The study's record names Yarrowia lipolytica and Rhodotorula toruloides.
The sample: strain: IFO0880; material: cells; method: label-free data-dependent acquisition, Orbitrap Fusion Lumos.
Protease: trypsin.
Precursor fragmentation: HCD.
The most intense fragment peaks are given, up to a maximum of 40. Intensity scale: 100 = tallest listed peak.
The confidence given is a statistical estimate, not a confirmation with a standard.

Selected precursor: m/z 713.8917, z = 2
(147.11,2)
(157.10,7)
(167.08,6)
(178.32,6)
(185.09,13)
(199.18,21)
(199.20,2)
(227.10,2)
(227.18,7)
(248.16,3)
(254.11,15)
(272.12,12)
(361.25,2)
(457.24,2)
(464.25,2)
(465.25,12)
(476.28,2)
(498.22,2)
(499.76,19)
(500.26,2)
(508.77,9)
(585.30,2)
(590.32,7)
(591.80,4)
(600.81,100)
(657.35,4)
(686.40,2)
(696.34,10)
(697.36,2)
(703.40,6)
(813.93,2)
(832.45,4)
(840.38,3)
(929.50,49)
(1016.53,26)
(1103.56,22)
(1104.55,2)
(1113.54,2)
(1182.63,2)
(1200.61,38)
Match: LLPSSPEINDLTK 99%
Modifications: none
Molecular formula: C63H107N15O22
Monoisotopic mass: 1425.7715 Da
Error: -1.9 ppm
Bonds covered: 12 of 12
Observed mass: 1425.769 Da
Explained peaks:
* 147.11 = y1
* 157.10 = PS-28 internal
* 167.08 = PS-18 internal
* 185.09 = PS internal
* 199.18 = a2
* 227.10 = PE internal
* 227.18 = b2
* 248.16 = y2
* 254.11 = PSS-18 internal
* 272.12 = PSS internal
* 361.25 = y3
* 465.25 = y8^2+
* 476.28 = y4
* 498.22 = PSSPE internal
* 499.76 = y9-18^2+
* 500.26 = y9-17^2+
* 508.77 = y9^2+
* 590.32 = y5
* 591.80 = y11-18^2+
* 600.81 = y11^2+
* 657.35 = y12^2+
* 703.40 = y6
* 832.45 = y7
* 929.50 = y8
* 1016.53 = y9
* 1103.56 = y10
* 1200.61 = y11